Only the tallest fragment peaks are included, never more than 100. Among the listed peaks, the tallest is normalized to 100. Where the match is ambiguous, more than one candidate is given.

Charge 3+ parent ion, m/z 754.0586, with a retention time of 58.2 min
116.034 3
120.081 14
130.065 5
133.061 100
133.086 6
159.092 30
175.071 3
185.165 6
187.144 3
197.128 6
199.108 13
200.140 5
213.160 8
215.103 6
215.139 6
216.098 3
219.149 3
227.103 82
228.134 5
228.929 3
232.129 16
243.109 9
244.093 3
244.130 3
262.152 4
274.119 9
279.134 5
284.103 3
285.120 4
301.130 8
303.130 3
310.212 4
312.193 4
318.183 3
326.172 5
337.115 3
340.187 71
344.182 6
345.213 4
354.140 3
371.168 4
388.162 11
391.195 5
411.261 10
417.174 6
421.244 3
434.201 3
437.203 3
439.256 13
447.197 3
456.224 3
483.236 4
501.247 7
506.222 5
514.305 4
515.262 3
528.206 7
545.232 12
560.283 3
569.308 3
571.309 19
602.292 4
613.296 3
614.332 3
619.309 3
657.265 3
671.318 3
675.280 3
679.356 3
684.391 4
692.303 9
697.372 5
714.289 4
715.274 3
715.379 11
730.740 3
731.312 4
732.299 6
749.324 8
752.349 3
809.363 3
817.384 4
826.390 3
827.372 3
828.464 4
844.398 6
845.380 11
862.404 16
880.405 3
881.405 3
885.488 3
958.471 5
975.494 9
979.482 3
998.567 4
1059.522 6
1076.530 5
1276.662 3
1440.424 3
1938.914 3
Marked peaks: {"y1": 133.061, "y2": 232.129, "y3": 345.213, "y5": 571.309, "y6": 684.391, "b2": 175.071, "b3": 303.130, "b4": 417.174, "b5": 545.232, "b6": 692.303, "b7": 749.324, "b8": 862.404, "b9": 975.494, "b10": 1076.530, "b12": 1276.662, "y1-NH3": 116.034, "y2-NH3": 215.103, "b3-H2O": 285.120, "b5-NH3": 528.206, "b6-NH3": 675.280, "b7-H2O": 731.312, "b7-NH3": 732.299, "b8-H2O": 844.398, "b8-NH3": 845.380, "b9-NH3": 958.471, "b10-NH3": 1059.522, "internal LV-CO": 185.165, "internal LT-CO": 187.144, "internal LT-H2O": 197.128, "internal PE-CO": 199.108, "internal NI-CO": 200.140, "internal LV": 213.160, "internal LT": 215.139, "internal SQ": 216.098, "internal PE": 227.103, "internal NI": 228.134, "internal QN": 243.109, "internal SW": 274.119, "internal WN": 301.130, "internal FGI": 318.183, "internal IPE": 340.187, "internal QNQ": 371.168, "internal SWN": 388.162, "internal PELV": 439.256, "internal NQFG": 447.197, "internal LSWN": 501.247, "immonium F": 120.081, "immonium W": 159.092}
Match: SSQNQFGILTLSWNIPELVN (prob. 0.99)
Elemental formula: C102H158N26O32
From protein: Complement C3 (C3, Q2UVX4)
Observed mass: 2259.154 Da

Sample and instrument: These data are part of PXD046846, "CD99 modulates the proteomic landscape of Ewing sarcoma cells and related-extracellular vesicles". The sample material stems from Homo sapiens. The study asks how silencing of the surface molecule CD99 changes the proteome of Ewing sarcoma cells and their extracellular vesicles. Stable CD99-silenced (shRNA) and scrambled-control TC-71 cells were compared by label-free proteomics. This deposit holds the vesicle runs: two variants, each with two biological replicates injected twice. Proteins were subjected to digestion with trypsin. Measurements were performed with Q Exactive as the instrument.